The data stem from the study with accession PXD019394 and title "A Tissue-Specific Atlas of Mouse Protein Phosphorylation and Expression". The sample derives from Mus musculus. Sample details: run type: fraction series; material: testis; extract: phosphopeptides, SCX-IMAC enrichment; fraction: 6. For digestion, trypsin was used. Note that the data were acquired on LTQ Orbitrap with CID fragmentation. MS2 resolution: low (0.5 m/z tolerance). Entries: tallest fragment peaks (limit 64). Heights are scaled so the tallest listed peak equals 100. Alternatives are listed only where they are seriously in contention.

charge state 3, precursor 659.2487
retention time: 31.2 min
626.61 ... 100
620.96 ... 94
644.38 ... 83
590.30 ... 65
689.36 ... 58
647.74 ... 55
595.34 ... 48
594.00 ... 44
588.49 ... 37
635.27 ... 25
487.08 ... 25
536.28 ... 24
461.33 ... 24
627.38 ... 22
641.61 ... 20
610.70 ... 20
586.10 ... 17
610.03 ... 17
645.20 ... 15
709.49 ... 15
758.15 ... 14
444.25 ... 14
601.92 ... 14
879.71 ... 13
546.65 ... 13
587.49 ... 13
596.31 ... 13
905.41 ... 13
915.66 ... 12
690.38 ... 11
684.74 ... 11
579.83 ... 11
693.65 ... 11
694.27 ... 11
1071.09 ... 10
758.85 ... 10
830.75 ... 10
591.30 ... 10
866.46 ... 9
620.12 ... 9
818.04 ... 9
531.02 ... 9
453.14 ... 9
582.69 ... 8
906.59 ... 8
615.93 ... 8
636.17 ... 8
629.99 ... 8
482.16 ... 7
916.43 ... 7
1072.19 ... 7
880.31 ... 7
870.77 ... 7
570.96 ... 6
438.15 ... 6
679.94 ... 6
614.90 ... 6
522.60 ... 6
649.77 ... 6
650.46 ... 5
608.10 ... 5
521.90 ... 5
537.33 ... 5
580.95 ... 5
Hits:
1. GQLHGS(ph)S(ph)DESEVENEAK 98%
Modified residues: phosphorylation on S6 and phosphorylation on S7; Chemical formula: C72H116N22O39P2; Intensity explained: 48%; Bond coverage: 7 of 16; From protein: U3 small nucleolar RNA-associated protein 18 homolog (Utp18, Q5SSI6); Protein positions: 109-125; Order not shown by the fragments: G1-E9, N14-E15
Peaks accounted for: 461.33 = y(4), 590.30 = y(5) +E, 689.36 = y(6) +V, 905.41 = y(8) +SE, 453.14 = y(8)^2+, 536.28 = b(9)^2+, 579.83 = b(10)^2+ +S, 644.38 = b(11)^2+ +E, 758.15 = b(13)^2+ +VE, 879.71 = b(15)^2+ +NE, 915.66 = b(16)^2+ +A, 649.77 = y(11)-H2O^2+, 531.02 = b(10)-H3PO4^2+, 595.34 = b(11)-H3PO4^2+, 709.49 = b(13)-H3PO4^2+, 870.77 = b(15)-H2O^2+, 866.46 = b(16)-H3PO4^2+, 444.25 = y(4)-NH3 or y(8)-H2O^2+, 693.65 = b(12)^2+ or y(12)-H3PO4^2+, 626.61 = p-H3PO4^3+, 591.30 = y(5) 13C, 690.38 = y(6) 13C, 906.59 = y(8) 13C